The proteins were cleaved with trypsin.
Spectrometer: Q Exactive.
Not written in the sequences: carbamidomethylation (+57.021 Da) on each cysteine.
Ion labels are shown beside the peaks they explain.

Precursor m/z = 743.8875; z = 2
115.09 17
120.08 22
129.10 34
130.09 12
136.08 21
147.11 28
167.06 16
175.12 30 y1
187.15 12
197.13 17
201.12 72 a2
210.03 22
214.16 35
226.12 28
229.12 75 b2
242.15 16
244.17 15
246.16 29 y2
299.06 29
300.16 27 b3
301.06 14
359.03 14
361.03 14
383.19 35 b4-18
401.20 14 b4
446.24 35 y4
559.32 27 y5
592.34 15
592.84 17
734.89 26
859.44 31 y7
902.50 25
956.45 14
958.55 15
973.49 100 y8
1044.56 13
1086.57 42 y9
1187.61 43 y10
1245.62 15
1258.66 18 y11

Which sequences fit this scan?
DLATLNNWIAEAR, confident

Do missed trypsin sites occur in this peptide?
None.

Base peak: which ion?
Peak at m/z 973.49, assigned y8: the last 8 residues (NNWIAEAR), charge 1+.

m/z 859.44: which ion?
Ion y7 is the peak at m/z 859.44: the last 7 residues (NWIAEAR), charge 1+.